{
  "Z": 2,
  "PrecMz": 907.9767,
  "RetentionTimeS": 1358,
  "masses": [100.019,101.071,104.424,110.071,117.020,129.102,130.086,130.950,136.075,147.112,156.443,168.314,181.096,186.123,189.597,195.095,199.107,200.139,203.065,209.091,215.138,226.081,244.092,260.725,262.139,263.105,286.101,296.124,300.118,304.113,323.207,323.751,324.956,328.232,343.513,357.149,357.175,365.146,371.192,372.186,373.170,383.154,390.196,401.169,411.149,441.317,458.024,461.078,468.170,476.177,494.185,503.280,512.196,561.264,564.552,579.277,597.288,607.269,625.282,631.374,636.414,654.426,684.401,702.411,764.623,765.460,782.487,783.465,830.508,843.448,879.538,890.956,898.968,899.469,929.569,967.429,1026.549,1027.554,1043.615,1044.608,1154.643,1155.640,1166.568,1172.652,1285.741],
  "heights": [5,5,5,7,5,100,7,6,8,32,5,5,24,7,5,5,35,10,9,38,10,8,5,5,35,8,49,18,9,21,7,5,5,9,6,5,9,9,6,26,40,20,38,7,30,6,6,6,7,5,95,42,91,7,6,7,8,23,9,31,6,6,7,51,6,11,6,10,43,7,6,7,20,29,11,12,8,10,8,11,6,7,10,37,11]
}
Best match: EPSDTIENVKAKIQDK, very strong
PTMs: none | Chemical formula: C77H131N21O29 | Intensity explained: 70% | Bonds covered: 12 of 15 | Measured neutral mass: 1813.939 Da
Peak annotations: imm. Q at 101.071 | y1-18 at 129.102 | y1-17 at 130.086 | y1 at 147.112 | a2 at 199.107 | int(KA) at 200.139 | int(SD) at 203.065 | b2-18 at 209.091 | int(TI) at 215.138 | int(EN-18) at 226.081 | int(EN) at 244.092 | y2 at 262.139 | int(SDT-18) at 286.101 | b3-18 at 296.124 | int(PSD) at 300.118 | int(SDT) at 304.113 | int(KAK) at 328.232 | int(IEN) at 357.175 | y3-18 at 372.186 | y3-17 at 373.170 | y3 at 390.196 | b4-18 at 411.149 | int(KAKI) at 441.317 | y4 at 503.280 | b5-18 at 512.196 | b6-18 at 625.282 | y5 at 631.374 | y6-18 at 684.401 | y6 at 702.411 | y7 at 830.508 | y15(2+) at 843.448 | p-18(2+) at 898.968 | p-18(2+) iso1 at 899.469 | y8 at 929.569 | b9-18 at 967.429 | y9 at 1043.615 | y10-18 at 1154.643 | y10-17 at 1155.640 | b11-18 at 1166.568 | y10 at 1172.652 | y11 at 1285.741

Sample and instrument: Organism(s): Homo sapiens. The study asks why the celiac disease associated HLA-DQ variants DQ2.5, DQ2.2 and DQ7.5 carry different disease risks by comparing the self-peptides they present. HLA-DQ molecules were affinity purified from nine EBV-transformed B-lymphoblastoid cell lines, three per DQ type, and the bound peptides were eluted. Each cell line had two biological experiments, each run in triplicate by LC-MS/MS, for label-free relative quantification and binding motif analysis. Conditions of this sample: strain: EBV-transformed B-lymphoblastoid cell line; material: cells; medium: RPMI with 10% fetal calf serum; extract: HLA-DQ bound peptides, anti-DQ affinity purification and acid elution; method: nano-LC C18, Q Exactive data-dependent acquisition, positive mode. The experiment used HCD for fragmentation.